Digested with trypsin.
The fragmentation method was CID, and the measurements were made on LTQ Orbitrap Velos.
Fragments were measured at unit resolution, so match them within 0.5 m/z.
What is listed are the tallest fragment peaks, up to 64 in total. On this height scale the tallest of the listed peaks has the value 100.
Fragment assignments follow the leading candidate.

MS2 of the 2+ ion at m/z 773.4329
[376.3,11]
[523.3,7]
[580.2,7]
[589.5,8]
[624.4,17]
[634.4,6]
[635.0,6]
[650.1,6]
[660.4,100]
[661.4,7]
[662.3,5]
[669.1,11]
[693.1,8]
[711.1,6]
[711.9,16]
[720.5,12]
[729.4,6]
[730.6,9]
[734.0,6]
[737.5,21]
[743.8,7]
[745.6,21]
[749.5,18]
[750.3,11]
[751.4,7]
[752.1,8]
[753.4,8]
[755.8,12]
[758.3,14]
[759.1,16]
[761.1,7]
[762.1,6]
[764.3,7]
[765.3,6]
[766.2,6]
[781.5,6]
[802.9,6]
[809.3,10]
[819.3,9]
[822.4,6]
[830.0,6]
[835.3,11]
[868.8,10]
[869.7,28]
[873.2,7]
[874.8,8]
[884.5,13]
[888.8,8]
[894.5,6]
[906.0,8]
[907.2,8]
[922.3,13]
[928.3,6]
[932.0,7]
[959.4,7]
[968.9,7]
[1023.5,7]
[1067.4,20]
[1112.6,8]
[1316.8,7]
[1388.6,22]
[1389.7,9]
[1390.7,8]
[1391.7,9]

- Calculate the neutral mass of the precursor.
  1544.851 Da, from (m/z − 1.00728) × 2.

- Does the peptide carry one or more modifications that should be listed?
  Yes, this peptide carries a TMT 6/10/11-plex tag on the N-terminus, N-ethylmaleimide on C3 and a TMT 6/10/11-plex tag on K8.

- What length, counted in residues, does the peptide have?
  Length: 8 residues.

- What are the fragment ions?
  y1 376.3 | y2 523.3 | y3 624.4 | y4 737.5 | y5 884.5 | y6 1112.6 | b4 809.3 | b5 922.3 | b6 1023.5 | y4-NH3 720.5 | a3 634.4 | a5 894.5

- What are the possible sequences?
  (tmt)-GFC(nem)FITFK(tmt)
ID confidence: high, 99%

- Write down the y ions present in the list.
  y1, y2, y3, y4, y5 and y6.

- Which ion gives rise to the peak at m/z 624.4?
  The signal at m/z 624.4 corresponds to y3, namely the last 3 residues (TFK), charge 1+.

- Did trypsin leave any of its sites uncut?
  No site was missed.